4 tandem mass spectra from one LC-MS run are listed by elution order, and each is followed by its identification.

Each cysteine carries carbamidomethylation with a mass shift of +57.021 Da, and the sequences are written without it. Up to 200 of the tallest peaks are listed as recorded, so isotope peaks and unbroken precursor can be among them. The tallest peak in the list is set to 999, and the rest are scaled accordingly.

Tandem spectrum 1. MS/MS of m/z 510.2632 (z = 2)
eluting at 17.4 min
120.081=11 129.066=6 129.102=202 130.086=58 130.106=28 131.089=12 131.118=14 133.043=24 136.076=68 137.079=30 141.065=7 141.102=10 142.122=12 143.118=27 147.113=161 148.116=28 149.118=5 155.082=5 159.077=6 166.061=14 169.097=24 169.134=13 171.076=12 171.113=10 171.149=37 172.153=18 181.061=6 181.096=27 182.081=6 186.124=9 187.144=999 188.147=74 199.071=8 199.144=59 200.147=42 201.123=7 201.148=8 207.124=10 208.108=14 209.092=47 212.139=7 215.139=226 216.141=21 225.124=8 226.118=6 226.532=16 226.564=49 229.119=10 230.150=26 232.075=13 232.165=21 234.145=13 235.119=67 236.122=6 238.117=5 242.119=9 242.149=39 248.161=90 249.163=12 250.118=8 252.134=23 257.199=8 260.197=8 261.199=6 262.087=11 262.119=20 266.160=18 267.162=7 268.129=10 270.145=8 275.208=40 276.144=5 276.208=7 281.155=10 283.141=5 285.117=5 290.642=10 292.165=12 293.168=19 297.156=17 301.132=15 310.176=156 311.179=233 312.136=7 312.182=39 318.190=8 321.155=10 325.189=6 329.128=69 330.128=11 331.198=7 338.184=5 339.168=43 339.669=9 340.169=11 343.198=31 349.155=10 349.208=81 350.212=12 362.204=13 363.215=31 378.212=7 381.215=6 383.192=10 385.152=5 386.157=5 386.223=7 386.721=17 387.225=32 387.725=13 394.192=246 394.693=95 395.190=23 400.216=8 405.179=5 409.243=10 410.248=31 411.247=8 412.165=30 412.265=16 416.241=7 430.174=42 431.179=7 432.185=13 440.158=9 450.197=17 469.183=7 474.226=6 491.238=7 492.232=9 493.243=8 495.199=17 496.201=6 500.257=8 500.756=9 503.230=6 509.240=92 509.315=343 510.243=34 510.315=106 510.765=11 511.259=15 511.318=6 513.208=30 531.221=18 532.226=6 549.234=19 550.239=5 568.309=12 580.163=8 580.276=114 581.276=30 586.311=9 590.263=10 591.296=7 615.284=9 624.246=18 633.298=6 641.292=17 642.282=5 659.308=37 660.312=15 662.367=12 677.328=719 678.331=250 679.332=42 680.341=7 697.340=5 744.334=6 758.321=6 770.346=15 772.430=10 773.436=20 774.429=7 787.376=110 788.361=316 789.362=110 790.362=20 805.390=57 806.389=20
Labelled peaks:
129.10 y1-H2O
130.09 y1-NH3
130.11 y1-H2O isotope
131.09 y1-NH3 isotope
133.04 imm. C(cam)
141.10 internal PA-CO
147.11 y1
148.12 y1 isotope
149.12 y1 2nd isotope
169.10 internal PA
187.14 a2
188.15 a2 isotope
215.14 b2
216.14 b2 isotope
226.12 internal QP
230.15 y2-H2O
232.08 internal AC
242.15 internal LQ
248.16 y2
249.16 y2 isotope
262.09 internal CT
290.64 y5^2
297.16 internal QPA
325.19 b3-H2O
329.13 internal PAC
330.13 internal PAC isotope
331.20 y3-H2O
339.17 y6^2
339.67 y6^2 isotope
343.20 b3
349.21 y3
350.21 y3 isotope
394.19 y7-H2O^2
394.69 y7-H2O^2 isotope
395.19 y7-H2O^2 2nd isotope
430.17 internal PACT
431.18 internal PACT isotope
531.22 internal PACTT
532.23 internal PACTT isotope
580.28 y5
581.28 y5 isotope
677.33 y6
678.33 y6 isotope
679.33 y6 2nd isotope
680.34 y6 3rd isotope
787.38 y7-H2O
788.36 y7-NH3
789.36 y7-NH3 isotope
790.36 y7-NH3 2nd isotope
805.39 y7
806.39 y7 isotope
Putative peptide: TLQPACTTK (secure)
Chemical formula: C42H74N12O15S; Monoisotopic mass: 1018.5117 Da

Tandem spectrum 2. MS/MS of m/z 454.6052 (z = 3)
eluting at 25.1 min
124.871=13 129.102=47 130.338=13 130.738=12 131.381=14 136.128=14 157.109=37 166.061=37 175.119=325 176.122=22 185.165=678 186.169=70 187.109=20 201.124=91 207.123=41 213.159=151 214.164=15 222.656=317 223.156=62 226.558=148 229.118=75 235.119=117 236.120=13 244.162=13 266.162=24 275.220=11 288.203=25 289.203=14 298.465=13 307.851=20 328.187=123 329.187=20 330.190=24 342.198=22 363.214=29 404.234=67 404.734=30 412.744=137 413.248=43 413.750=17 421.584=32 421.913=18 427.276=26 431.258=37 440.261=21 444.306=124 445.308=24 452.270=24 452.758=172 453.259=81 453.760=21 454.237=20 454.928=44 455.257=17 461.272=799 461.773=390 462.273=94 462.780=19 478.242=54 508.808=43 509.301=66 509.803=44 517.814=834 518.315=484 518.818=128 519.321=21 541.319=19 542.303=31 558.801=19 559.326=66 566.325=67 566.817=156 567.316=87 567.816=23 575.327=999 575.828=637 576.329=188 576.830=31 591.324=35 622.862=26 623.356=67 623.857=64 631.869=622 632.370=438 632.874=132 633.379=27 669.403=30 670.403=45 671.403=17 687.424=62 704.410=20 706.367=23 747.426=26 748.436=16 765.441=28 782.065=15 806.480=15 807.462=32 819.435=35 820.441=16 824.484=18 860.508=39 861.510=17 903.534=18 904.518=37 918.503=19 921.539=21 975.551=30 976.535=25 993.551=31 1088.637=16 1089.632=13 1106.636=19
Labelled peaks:
157.11 y1-H2O
175.12 y1
176.12 y1 isotope
185.17 a2
186.17 a2 isotope
201.12 internal LD-CO
207.12 internal PH-CO
213.16 b2
214.16 b2 isotope
222.66 y3^2
223.16 y3^2 isotope
229.12 internal LD
235.12 internal PH
236.12 internal PH isotope
266.16 internal HK
328.19 b3
329.19 b3 isotope
363.21 internal PHK
404.23 y6-NH3^2
404.73 y6-NH3^2 isotope
412.74 y6^2
413.25 y6^2 isotope
413.75 y6^2 2nd isotope
421.58 y10^3
427.28 y3-NH3
444.31 y3
445.31 y3 isotope
452.27 y7-H2O^2
452.76 y7-NH3^2
453.26 y7-NH3^2 isotope
453.76 y7-NH3^2 2nd isotope
461.27 y7^2
461.77 y7^2 isotope
462.27 y7^2 2nd isotope
478.24 internal PHKD
508.81 y8-H2O^2
509.30 y8-NH3^2
509.80 y8-NH3^2 isotope
517.81 y8^2
518.32 y8^2 isotope
518.82 y8^2 2nd isotope
519.32 y8^2 3rd isotope
541.32 y4-H2O
542.30 y4-NH3
559.33 y4
566.33 y9-H2O^2
566.82 y9-NH3^2
567.32 y9-NH3^2 isotope
567.82 y9-NH3^2 2nd isotope
575.33 y9^2
575.83 y9^2 isotope
576.33 y9^2 2nd isotope
576.83 y9^2 3rd isotope
591.32 internal PHKDL
622.86 y10-H2O^2
623.36 y10-NH3^2
623.86 y10-NH3^2 isotope
631.87 y10^2
632.37 y10^2 isotope
632.87 y10^2 2nd isotope
633.38 y10^2 3rd isotope
670.40 y5-NH3
671.40 y5-NH3 isotope
687.42 y5
747.43 internal PHKDLR
748.44 internal PHKDLR isotope
806.48 y6-H2O
807.46 y6-NH3
824.48 y6
903.53 y7-H2O
904.52 y7-NH3
918.50 b8
921.54 y7
Putative peptide: VLDLPHKDLRR (secure)
Chemical formula: C60H104N20O16; Monoisotopic mass: 1360.7939 Da

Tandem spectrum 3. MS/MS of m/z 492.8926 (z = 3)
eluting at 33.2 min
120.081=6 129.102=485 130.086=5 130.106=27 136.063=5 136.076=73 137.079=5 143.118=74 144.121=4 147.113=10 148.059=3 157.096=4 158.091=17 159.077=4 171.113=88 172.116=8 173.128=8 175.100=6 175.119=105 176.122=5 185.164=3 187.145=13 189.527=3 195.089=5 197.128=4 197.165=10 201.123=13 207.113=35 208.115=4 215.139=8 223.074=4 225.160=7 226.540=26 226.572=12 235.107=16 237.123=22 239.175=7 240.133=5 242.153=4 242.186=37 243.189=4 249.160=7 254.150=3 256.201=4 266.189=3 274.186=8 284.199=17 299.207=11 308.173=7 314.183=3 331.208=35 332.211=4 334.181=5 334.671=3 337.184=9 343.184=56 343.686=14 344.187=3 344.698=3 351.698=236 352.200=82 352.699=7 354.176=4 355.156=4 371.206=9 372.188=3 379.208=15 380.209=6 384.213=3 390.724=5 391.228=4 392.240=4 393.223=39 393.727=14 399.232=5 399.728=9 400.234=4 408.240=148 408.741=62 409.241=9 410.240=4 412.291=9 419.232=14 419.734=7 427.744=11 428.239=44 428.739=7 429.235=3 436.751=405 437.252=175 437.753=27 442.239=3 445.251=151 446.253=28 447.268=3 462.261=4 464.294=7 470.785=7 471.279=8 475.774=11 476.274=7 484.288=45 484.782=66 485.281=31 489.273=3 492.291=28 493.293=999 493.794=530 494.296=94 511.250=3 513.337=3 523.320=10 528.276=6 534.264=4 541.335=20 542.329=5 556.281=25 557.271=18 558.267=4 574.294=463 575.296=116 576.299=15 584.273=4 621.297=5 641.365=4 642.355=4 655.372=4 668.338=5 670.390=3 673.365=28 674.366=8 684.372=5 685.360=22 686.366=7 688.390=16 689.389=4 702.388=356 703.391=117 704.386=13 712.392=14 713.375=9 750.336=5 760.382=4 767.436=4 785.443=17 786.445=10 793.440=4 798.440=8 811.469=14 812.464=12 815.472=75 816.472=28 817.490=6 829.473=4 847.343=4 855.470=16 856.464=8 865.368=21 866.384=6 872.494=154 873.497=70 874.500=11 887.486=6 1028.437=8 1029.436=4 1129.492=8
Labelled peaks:
129.10 y1-H2O
130.09 y1-NH3
130.11 y1-H2O isotope
136.08 imm. Y
137.08 imm. Y isotope
147.11 y1
207.11 a2
208.12 a2 isotope
235.11 b2
354.18 y3-NH3
371.21 y3
534.26 y4
621.30 y5
750.34 y6
865.37 y7
1028.44 y8
1029.44 y8 isotope
1129.49 y9
Putative peptide: AYITYDESYSHK (probable)
Chemical formula: C67H93N15O23; Monoisotopic mass: 1475.6569 Da

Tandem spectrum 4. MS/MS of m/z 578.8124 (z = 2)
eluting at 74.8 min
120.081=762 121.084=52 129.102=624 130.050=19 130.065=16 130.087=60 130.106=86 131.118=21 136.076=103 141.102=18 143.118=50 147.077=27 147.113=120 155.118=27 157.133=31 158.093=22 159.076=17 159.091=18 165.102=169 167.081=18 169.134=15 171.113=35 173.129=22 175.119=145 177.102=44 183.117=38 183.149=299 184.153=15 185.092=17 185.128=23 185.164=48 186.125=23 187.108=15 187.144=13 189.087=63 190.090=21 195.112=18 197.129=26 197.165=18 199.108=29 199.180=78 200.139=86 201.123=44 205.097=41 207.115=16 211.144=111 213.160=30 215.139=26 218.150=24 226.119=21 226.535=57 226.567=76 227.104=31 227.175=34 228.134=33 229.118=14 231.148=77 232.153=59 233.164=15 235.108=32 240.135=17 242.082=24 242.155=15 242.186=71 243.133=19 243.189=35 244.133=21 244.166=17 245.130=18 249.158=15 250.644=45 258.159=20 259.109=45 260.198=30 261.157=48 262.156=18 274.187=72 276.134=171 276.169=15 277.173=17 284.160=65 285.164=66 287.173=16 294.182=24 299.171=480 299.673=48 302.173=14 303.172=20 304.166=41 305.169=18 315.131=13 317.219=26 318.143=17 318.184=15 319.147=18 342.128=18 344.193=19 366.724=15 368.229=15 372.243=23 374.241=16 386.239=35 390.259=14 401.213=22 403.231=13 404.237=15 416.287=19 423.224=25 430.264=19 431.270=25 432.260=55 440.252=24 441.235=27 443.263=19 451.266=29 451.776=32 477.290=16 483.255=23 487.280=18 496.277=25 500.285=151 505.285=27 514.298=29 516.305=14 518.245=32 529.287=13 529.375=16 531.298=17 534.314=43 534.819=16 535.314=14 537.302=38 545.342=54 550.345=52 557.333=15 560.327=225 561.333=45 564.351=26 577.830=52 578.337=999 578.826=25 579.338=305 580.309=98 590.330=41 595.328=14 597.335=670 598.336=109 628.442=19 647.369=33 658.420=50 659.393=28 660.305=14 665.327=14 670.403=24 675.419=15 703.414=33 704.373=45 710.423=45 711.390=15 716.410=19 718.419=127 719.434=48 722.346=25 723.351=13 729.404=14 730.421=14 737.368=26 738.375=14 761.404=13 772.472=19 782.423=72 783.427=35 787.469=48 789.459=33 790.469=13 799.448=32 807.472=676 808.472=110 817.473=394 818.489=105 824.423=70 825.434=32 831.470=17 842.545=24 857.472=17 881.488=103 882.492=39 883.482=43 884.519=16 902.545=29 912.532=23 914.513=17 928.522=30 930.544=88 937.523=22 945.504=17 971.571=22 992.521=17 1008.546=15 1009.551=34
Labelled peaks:
120.08 imm. F
121.08 imm. F isotope
136.08 imm. Y
158.09 y1-NH3
175.12 y1
259.11 b2-NH3
276.13 b2
451.27 y3
564.35 y4
711.39 y5
718.42 y6-CH4SO
782.42 y6
783.43 y6 isotope
881.49 y7
882.49 y7 isotope
992.52 y8-NH3
1009.55 y8
Putative peptide: FQVAM(ox)LLYR (secure)
Chemical formula: C54H85N13O13S; Monoisotopic mass: 1155.6111 Da
Probable co-eluting peptide: TGKVGFIGGIPIPPVER (3+), giving b2 159.08, b3 287.17, b4 386.24, y3 403.23, b5 443.26, y4 500.29, b6 590.33, y5 597.34, b7 703.41, y6 710.42, y7 807.47, b10 930.54

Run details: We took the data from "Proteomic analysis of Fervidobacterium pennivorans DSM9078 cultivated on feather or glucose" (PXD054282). Organism(s): Fervidobacterium pennivorans DSM 9078. The study asks which enzymes the thermophilic anaerobe Fervidobacterium pennivorans DSM 9078 uses to degrade chicken feather keratin. Cells were grown with feather or glucose as the sole carbon source, and both the cellular proteome and the exoproteome were analysed by label-free shotgun proteomics. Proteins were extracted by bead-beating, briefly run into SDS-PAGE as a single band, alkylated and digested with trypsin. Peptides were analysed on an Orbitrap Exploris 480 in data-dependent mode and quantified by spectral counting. Digestion: trypsin. Recorded on Orbitrap Exploris 480.